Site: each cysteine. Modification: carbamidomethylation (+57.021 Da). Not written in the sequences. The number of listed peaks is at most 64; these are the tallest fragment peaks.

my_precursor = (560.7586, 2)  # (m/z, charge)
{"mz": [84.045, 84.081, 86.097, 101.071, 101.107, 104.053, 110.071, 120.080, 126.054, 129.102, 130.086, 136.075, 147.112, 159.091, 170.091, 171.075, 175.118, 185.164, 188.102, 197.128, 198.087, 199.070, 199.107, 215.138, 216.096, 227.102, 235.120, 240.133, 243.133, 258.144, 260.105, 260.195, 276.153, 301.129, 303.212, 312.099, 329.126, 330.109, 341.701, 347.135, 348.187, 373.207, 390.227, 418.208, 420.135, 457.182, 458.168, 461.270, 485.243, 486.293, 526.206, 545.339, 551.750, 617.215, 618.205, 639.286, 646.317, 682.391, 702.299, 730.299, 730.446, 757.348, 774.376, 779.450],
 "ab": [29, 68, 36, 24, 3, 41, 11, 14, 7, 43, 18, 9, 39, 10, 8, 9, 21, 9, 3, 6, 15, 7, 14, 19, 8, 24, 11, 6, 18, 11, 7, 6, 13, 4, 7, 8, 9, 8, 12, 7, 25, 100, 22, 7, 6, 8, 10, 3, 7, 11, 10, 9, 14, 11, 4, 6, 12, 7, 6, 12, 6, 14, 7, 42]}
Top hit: QSMQCIPEK
Confidence in the match: 0.99
Chemical formula: C45H77N13O16S2; Backbone bonds with an ion: 7 of 8; Protein match: Amine oxidase (MEDL_41478, A0A8S3TAR4); Location: 632-640; Protein's organism: Mytilus edulis; Measured neutral mass: 1119.503 Da; Order taken from the database: Q1-S2
Interpreted peaks: 84.045: imm(E-H2O); 84.081: imm(K-NH3); 86.097: imm(L/I); 101.071: a1; 101.107: imm(K); 104.053: imm(M); 129.102: y1-H2O; 130.086: y1-NH3; 147.112: y1; 188.102: a2; 198.087: b2-H2O; 199.070: b2-NH3; 199.107: int. PE-CO; 216.096: b2; 227.102: int. PE; 258.144: y2-H2O; 260.105: int. MQ; 276.153: y2; 329.126: b3-H2O; 330.109: b3-NH3; 347.135: b3; 373.207: y3; 420.135: int. MQC; 457.182: b4-H2O; 458.168: b4-NH3; 486.293: y4; 551.750: precursor-H2O(2+); 617.215: b5-H2O; 618.205: b5-NH3; 646.317: y5; 730.299: b6-H2O; 757.348: y6-NH3; 774.376: y6

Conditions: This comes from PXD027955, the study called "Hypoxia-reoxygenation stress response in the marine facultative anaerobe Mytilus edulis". Source organism: Mytilus edulis. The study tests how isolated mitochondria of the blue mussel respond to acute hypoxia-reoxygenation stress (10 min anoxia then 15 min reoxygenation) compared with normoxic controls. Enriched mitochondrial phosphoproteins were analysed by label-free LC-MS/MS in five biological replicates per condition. The proteins underwent trypsin digestion. The data come from Q Exactive.